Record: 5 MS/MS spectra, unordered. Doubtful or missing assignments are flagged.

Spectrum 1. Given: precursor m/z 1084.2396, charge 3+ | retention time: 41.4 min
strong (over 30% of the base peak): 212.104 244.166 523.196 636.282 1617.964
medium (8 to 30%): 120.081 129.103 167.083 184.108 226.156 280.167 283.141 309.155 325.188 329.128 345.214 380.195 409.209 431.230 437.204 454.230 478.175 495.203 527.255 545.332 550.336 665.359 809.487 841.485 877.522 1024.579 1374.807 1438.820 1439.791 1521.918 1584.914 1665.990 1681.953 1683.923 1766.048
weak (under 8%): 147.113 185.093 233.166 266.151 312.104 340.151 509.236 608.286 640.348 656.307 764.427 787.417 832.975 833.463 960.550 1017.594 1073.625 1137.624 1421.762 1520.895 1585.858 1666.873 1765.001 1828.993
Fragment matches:
120.081 → F immonium
129.103 → y1-H2O
147.113 → y1
212.104 → internal GGP
226.156 → y2-H2O
244.166 → y2
266.151 → internal PAP
283.141 → internal APN
309.155 → internal PPN
312.104 → b3
325.188 → internal PNL
345.214 → y3
380.195 → internal PAPN
431.230 → internal PSVF
454.230 → internal PNLE
495.203 → a5
523.196 → b5
545.332 → y5
550.336 → internal PPNIK
608.286 → a6
636.282 → b6
665.359 → internal PPNIKD
809.487 → y15-CH4SO++
832.975 → y15-NH3++
841.485 → y15++
1017.594 → y9
1421.762 → y26++
1584.914 → y14
1617.964 → y15-CH4SO
1681.953 → y15
1828.993 → y16
Likeliest peptide: C[Pyro-carbamidomethyl]PAPNLEGGPSVFIFPPNIKDVLM[Oxidation]ISLTPK
Confidence: toss-up, 40%

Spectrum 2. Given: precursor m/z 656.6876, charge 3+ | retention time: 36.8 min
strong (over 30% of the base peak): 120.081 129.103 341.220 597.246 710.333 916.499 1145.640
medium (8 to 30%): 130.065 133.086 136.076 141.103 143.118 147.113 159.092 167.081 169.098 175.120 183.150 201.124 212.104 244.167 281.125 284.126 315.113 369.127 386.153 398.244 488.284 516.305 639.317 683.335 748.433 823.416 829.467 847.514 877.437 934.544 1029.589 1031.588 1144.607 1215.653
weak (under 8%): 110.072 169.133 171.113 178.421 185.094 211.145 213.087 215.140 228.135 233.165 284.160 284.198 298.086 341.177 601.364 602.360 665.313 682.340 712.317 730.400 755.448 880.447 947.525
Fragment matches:
120.081 → F immonium
129.103 → y1-H2O
141.103 → internal PA-CO
147.113 → y1
167.081 → internal PS-H2O
169.098 → internal PA
171.113 → y3++
185.094 → internal PS
212.104 → internal PN
228.135 → internal NL
244.167 → y2
284.160 → internal PSV
284.198 → internal LLG
315.113 → b2
341.220 → y3
386.153 → b3
398.244 → internal NLLG
488.284 → y4
516.305 → y9++
597.246 → b5
682.340 → a6
710.333 → b6
748.433 → y6
823.416 → b7
847.514 → y7
880.447 → b8
934.544 → y8
1031.588 → y9
1145.640 → y11
Likeliest peptide: [Carbamidomethyl]-C[Carbamidomethyl]PAPNLLGGPSVFIFPPK
Confidence: likely, 70%

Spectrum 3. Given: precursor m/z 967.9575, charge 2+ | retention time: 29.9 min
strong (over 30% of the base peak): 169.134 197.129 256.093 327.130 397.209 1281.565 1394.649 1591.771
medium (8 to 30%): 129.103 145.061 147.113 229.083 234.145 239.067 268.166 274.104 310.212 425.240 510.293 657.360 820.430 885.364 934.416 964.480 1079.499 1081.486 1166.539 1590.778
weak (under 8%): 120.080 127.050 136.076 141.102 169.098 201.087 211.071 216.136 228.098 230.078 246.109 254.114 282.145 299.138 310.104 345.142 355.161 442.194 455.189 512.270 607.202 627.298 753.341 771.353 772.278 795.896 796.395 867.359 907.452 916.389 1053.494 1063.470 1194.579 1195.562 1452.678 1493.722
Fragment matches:
120.080 → F immonium
129.103 → y1-H2O
136.076 → Y immonium
141.102 → internal AP-CO
145.061 → a1
147.113 → y1
169.098 → internal AP
169.134 → internal PV-CO
197.129 → internal PV
216.136 → y2-H2O
234.145 → y2
246.109 → a2
256.093 → b2-H2O
268.166 → internal APV
274.104 → b2
310.212 → internal PVL
327.130 → b3-H2O
345.142 → b3
397.209 → y3
425.240 → internal PVLD
442.194 → b4
510.293 → y4
512.270 → internal PVLDS
627.298 → internal PVLDSD
657.360 → y5
795.896 → y14++
820.430 → y6
907.452 → y7
964.480 → y8
1079.499 → y9
1166.539 → y10
1281.565 → y11
1394.649 → y12
1493.722 → y13
1590.778 → y14
1591.771 → y14 isotope
Likeliest peptide: D[Carbamidomethyl]TAPVLDSDGSYFIYSK
Confidence: toss-up, 45%
Alternative assignments: [Carbamidomethyl]-DTAPVLDSDGSYFIYSK [long shot, 30%]

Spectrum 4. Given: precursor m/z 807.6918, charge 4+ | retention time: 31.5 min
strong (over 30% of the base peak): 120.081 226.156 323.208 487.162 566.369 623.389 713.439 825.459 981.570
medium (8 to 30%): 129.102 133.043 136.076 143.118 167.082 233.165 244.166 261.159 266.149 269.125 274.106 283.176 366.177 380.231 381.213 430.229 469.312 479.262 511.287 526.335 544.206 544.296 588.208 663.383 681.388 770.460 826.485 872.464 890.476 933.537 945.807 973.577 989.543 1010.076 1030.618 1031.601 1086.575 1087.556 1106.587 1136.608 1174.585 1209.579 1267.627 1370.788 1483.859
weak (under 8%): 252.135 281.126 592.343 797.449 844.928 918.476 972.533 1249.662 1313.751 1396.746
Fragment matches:
120.081 → F immonium
129.102 → y1-H2O
133.043 → C(cam) immonium
143.118 → a1
226.156 → y2-H2O
244.166 → y2
252.135 → internal PPG
269.125 → internal PGN
323.208 → internal PKP
366.177 → internal PPGN
381.213 → b7-NH3++
469.312 → y4
479.262 → internal PPGNI
511.287 → internal PKPST
566.369 → y5
592.343 → internal PPGNIL
663.383 → b6-H2O
681.388 → b6
713.439 → y6
973.577 → y8
981.570 → y19++
1106.587 → b11
1249.662 → b25-NH3++
1313.751 → y12
1370.788 → y13
1483.859 → y14
Likeliest peptide: [Carbamidomethyl]-IPKPSTPPGSSC[Carbamidomethyl]PPGNILGGPSVFIFPPKPK
Confidence: long shot, 20%
Alternative assignments: IPK[Carbamidomethyl]PSTPPGSSC[Carbamidomethyl]PPGNILGGPSVFIFPPKPK [long shot, 20%]

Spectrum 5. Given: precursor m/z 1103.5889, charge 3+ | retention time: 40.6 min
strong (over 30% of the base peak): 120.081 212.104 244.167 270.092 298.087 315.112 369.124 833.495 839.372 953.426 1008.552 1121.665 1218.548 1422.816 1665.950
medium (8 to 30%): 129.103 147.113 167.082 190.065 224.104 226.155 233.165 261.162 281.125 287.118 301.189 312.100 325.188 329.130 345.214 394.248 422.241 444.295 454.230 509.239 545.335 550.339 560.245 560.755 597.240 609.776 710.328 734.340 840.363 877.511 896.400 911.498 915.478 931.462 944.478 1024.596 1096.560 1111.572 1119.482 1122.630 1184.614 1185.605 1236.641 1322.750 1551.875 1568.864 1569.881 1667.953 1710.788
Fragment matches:
120.081 → F immonium
129.103 → y1-H2O
147.113 → y1
190.065 → a1
212.104 → internal PN
226.155 → y2-H2O
233.165 → internal FI-CO
244.167 → y2
261.162 → internal FI
287.118 → a2
315.112 → b2
325.188 → internal PNL
345.214 → y3
422.241 → internal PPNI
454.230 → internal PNLE
545.335 → y5
550.339 → internal PPNIK
597.240 → b5
710.328 → b6
833.495 → y15++
839.372 → b7
896.400 → b8
953.426 → b9
1119.482 → b11-H2O
1218.548 → b12-H2O
1551.875 → y14-NH3
1665.950 → y15
Likeliest peptide: [Carbamidomethyl]-C[Carbamidomethyl]PAPNLEGGPSVFIFPPNIKDVLMISLTPK
Confidence: toss-up, 40%

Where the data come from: Protein digestion was performed with trypsin. Run on Orbitrap Fusion Lumos, fragmented with HCD.